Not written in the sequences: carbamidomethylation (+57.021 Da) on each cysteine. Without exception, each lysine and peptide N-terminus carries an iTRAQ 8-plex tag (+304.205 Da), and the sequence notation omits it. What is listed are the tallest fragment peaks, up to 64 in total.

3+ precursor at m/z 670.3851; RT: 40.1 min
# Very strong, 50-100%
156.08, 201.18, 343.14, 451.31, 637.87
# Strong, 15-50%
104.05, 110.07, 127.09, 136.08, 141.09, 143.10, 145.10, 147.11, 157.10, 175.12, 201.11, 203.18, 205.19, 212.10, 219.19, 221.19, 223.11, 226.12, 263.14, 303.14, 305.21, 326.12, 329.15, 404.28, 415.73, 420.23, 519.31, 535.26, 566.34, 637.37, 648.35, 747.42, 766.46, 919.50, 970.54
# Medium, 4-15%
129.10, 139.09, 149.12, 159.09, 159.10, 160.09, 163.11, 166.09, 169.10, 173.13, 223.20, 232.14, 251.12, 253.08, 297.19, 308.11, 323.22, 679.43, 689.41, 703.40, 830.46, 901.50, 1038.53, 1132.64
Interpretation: DDLVTAPAGVSLDK (confidence 0.99)
Calculated mass: 2008.1302 Da
Bond coverage: 8 of 13
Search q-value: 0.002
Protein match: Inosine-5'-monophosphate dehydrogenase (C7M84_016990, A0A423SLJ4)
Position in protein: 182-195
Measured neutral mass: 2008.133 Da
Specificity: one end was not made by the enzyme
Residues the ladder does not order: D1-D2, T5-A6, P7-V10
Peak annotations:
| m/z | ion |
|---|---|
| 451.31 | y1+ |
| 566.34 | y2+ |
| 679.43 | y3+ |
| 766.46 | y4+ |
| 535.26 | b2+ |
| 648.35 | b3+ |
| 747.42 | b4+ |
| 919.50 | b6+ |
| 830.46 | b5-H2O+ |

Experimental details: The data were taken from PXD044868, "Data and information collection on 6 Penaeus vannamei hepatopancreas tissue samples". The sample was sourced from Penaeus vannamei. The sample: material: hepatopancreas; treatment: white spot syndrome virus infection; time: 12 h post infection. The sample was digested using trypsin. Mass spectrometer: Q Exactive HF.